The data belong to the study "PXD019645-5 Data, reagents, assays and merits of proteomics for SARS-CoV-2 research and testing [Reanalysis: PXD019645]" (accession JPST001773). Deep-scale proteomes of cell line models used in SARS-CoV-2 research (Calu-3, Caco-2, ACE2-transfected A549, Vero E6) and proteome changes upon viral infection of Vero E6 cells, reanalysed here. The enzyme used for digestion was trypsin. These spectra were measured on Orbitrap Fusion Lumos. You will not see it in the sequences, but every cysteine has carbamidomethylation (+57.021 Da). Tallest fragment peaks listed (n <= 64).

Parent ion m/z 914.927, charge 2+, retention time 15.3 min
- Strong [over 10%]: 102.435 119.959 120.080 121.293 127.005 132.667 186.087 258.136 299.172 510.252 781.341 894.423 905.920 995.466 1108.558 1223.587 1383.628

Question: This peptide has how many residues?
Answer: Number of residues: 17.

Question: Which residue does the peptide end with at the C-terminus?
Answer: Arginine [R].

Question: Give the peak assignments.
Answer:
  781.34 y8
  894.42 y9
  995.47 y10
  1108.56 y11
  1223.59 y12
  1383.63 y13
  186.09 b2
  299.17 b3
  905.92 parent-H2O^2
  120.08 Imm-F

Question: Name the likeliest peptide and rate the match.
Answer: QGLFCDITLCFGGAGGR
Certainty: very high, 99%